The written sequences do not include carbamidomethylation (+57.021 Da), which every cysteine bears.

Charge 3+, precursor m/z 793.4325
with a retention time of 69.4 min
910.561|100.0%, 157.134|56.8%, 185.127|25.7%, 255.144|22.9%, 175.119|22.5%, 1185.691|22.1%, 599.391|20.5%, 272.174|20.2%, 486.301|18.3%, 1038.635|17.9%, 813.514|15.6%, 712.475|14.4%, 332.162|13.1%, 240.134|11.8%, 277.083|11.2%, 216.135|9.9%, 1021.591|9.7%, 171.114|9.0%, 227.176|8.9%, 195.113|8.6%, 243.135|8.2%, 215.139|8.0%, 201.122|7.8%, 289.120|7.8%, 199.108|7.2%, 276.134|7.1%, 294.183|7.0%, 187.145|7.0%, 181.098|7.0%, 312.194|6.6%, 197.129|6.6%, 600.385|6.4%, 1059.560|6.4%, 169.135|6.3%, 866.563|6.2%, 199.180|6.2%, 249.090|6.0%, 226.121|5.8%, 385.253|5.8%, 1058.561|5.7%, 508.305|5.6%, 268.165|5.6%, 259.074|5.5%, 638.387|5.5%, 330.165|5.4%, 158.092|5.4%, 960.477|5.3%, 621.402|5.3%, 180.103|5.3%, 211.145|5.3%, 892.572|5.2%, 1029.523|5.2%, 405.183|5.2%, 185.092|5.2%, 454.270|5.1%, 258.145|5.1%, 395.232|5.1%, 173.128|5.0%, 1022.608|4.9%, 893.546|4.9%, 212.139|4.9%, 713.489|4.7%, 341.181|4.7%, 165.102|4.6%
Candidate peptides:
1. AIM(+15.99)EKLEM(+15.99)SKFQPTLLTLPR | confident
PTMs: oxidation on M3 and oxidation on M8
Cleavages seen: 12 of 19
Protein's organism: Homo sapiens
Neutral mass: 2377.276 Da
Order not fixed by the main ion series: A1-I2, E4-K10
Peak identities:
175.119	y1
272.174	y2
385.253	y3
486.301	y4
599.391	y5
712.475	y6
813.514	y7
910.561	y8
1038.635	y9
1185.691	y10
185.127	b2
332.162	b3
158.092	y1-NH3
255.144	y2-NH3
893.546	y8-NH3
1021.591	y9-NH3
268.165	b3-CH4SO
638.387	b6-CH4SO
157.134	a2
171.114	PT-CO internal
181.098	PT-H2O internal
187.145	TL-CO internal
197.129	TL-H2O internal
199.108	PT internal
199.180	LL-CO internal
211.145	LP internal
215.139	TL internal
216.135	SK internal
227.176	LL internal
240.134	EK-H2O internal
249.090	M(+15.99)E-CO internal
258.145	EK internal
259.074	M(+15.99)E-H2O internal
276.134	FQ internal
277.083	M(+15.99)E internal

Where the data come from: The origin of the sample is Homo sapiens. Recorded for this sample: material: chorionic villus. Digestion enzyme: trypsin. Spectrometer: Q Exactive.